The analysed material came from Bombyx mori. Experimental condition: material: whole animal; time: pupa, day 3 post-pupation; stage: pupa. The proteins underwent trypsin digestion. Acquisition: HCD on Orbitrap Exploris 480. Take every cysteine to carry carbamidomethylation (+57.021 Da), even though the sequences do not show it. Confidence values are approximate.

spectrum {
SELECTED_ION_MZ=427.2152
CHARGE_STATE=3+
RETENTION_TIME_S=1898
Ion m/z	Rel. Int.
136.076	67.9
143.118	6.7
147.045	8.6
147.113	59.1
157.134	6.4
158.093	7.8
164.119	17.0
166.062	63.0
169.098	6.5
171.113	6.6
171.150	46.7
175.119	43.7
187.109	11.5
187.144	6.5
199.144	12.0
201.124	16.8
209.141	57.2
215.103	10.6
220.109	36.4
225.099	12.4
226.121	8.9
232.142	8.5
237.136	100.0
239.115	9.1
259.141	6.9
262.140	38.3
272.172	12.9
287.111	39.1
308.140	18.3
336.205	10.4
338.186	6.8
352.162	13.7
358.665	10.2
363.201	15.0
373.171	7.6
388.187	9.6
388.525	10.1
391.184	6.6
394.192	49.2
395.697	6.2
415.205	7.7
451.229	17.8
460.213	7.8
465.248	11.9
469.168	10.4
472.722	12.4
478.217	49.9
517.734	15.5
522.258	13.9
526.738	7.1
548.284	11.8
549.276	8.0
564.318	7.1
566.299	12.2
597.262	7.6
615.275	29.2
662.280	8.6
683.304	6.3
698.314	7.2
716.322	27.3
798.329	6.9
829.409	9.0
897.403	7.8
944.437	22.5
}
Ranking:
* VHVDITHSEDK | secure
Mods: none
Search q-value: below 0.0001
Protein match: K Homology domain-containing protein (A0A8R2QUL6)
Assigned peaks: y1 = 147.11, y2 = 262.14, y3 = 391.18, y4 = 478.22, y5 = 615.28, y5^2+ = 308.14, y6 = 716.32, y6^2+ = 358.67, y7 = 829.41, y7^2+ = 415.21, y8 = 944.44, y8^2+ = 472.72, y9^2+ = 522.26, y10^3+ = 394.19, b2 = 237.14, b3 = 336.21, b4 = 451.23, b4^2+ = 226.12, b5 = 564.32, y3-H2O = 373.17, y5-H2O = 597.26, y6-H2O = 698.31, a2 = 209.14, int(VD-CO) = 187.11, int(VD) = 215.10, int(HS) = 225.10, int(TH) = 239.12, int(HVD) = 352.16, int(HVDI) = 465.25, int(HSED) = 469.17